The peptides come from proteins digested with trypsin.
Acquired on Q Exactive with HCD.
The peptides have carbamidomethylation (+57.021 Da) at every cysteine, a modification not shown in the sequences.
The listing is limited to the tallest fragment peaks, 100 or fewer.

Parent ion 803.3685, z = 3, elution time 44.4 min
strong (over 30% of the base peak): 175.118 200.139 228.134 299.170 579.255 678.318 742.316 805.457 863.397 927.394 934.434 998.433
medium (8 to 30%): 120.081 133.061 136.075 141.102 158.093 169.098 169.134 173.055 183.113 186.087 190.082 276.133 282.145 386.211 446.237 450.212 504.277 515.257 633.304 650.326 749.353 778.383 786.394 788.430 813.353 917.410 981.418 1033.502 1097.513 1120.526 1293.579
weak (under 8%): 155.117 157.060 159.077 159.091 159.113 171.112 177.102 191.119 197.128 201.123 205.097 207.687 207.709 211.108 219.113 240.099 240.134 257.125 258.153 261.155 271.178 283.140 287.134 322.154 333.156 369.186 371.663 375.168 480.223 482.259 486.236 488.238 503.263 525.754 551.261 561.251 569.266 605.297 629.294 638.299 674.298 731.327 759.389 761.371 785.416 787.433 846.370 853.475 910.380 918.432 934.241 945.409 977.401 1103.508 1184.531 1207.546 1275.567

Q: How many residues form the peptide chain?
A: It has 23 residues.

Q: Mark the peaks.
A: y1 (175.118), y2 (322.154), y3 (450.212), y4 (579.255), y5 (742.316), y5^2 (371.663), y6 (813.353), y7 (927.394), y8 (998.433), y10 (1184.531), b2 (228.134), b3 (299.170), b4 (446.237), b5 (503.263), b6 (650.326), b7 (778.383), y1-NH3 (158.093), y2-CH4SO (258.153), y3-CH4SO (386.211), y4-CH4SO (515.257), y5-CH4SO (678.318), y6-CH4SO (749.353), y7-CH4SO (863.397), y8-CH4SO (934.434), y9-CH4SO (1033.502), b2-NH3 (211.108), b3-NH3 (282.145), b5-NH3 (486.236), b6-NH3 (633.304), b14-H2O (1293.579), a2 (200.139), a3 (271.178), internal GT (159.077), internal VA (171.112), internal FG-CO (177.102), internal QG (186.087), internal AF-CO (191.119), internal FG (205.097), internal AF (219.113), internal ANA (257.125), internal FQ (276.133), internal QGT (287.134), internal GFQ (333.156), internal FGFQ (480.223), imm(F) (120.081), imm(Y) (136.075)

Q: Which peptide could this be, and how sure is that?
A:
  NLAFGFQGTGGSSSVANAYEQM[+15.9949]R (99%)